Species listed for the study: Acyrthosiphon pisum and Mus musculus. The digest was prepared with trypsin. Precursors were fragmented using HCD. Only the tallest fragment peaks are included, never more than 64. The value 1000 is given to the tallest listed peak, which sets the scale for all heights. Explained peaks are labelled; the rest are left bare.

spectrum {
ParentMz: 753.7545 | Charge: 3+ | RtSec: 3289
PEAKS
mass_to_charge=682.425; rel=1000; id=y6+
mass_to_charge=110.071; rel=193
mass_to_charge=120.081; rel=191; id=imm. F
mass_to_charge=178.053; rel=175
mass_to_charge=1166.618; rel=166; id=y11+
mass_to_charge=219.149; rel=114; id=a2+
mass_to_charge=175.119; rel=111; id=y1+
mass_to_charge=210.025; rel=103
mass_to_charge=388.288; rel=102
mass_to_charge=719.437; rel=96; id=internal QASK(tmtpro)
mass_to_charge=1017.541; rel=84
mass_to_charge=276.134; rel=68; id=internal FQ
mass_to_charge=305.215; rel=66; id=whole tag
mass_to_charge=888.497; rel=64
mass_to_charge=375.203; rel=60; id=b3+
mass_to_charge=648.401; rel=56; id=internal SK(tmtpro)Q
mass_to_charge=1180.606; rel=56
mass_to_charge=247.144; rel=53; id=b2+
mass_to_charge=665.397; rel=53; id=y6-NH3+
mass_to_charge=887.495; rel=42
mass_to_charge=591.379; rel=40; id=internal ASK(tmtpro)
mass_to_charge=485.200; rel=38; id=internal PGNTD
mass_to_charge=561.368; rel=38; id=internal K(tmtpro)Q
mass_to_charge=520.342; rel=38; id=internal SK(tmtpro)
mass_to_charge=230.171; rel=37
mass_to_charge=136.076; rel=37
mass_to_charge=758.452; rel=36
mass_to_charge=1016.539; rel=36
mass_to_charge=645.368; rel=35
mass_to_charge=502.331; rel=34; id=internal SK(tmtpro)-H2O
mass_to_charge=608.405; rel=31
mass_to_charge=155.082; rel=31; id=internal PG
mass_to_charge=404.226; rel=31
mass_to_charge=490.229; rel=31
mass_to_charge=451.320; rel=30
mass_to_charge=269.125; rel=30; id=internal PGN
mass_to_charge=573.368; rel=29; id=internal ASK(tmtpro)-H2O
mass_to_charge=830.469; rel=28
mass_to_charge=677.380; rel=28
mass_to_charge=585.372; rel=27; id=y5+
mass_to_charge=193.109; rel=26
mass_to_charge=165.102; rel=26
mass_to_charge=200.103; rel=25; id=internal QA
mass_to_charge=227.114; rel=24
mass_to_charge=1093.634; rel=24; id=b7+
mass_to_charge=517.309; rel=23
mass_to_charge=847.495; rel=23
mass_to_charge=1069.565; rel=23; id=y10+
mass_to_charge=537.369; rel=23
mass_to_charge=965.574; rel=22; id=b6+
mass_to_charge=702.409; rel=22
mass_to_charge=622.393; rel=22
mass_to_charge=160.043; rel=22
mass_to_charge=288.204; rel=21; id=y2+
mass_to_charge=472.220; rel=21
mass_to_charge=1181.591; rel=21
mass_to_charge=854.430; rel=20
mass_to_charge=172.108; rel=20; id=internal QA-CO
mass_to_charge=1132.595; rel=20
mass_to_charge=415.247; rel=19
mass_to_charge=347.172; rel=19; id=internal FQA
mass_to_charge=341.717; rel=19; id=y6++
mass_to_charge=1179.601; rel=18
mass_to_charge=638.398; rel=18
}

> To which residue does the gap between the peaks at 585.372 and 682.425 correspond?
Here the gap is 97.053, a match for proline (P) with its residue mass of 97.053.

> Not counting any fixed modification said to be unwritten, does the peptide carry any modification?
Yes, namely a TMTpro tag on K6.

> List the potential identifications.
1) VFQASK(tmtpro)QPGNTDPPTVIR - 0.99

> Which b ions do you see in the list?
b2, b3, b6 and b7.